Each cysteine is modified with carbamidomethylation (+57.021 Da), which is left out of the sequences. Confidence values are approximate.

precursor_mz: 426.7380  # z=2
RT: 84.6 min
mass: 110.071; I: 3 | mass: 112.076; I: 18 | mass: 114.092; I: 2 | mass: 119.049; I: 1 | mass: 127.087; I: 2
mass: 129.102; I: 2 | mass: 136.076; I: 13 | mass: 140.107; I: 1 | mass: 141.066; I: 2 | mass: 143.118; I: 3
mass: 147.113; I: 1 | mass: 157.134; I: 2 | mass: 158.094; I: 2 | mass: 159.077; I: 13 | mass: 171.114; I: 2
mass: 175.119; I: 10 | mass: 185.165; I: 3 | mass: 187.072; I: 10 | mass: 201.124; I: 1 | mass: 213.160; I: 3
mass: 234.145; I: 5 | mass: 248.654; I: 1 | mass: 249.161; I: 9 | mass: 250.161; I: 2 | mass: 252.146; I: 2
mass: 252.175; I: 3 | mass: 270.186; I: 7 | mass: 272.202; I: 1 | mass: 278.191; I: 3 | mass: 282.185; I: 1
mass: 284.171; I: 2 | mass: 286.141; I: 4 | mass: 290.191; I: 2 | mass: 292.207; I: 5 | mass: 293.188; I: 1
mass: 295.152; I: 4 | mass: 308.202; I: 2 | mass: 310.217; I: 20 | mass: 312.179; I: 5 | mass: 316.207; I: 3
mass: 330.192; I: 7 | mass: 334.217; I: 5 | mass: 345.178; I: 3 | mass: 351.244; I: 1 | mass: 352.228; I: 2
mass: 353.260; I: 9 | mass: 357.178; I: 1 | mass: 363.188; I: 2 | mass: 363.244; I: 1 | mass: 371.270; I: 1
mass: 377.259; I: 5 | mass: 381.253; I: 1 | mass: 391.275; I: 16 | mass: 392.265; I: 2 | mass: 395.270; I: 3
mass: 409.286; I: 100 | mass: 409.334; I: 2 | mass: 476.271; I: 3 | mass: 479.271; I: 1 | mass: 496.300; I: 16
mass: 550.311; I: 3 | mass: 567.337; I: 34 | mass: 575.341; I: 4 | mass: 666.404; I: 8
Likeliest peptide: DAVAAIHR
P(correct): 99%
Could also be: none in contention
Mods: none
Molecular formula: C36H61N13O11
Monoisotopic mass: 851.4613 Da
Error: +0.1 ppm
Bonds covered: 5 of 7
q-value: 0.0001
Measured neutral mass: 851.461 Da
Assigned peaks: 110.071 imm H; 158.094 y1-NH3; 159.077 a2; 175.119 y1; 187.072 b2; 248.654 y4^2+; 284.171 y5^2+; 286.141 b3; 295.152 y2-NH3; 312.179 y2; 357.178 b4; 479.271 y4-NH3; 496.300 y4; 550.311 y5-NH3; 567.337 y5; 666.404 y6

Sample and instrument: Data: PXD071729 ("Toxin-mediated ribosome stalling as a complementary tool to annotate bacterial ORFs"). The sample derives from Mycobacterium tuberculosis H37Rv. Digested with trypsin. Recorded on Orbitrap Eclipse.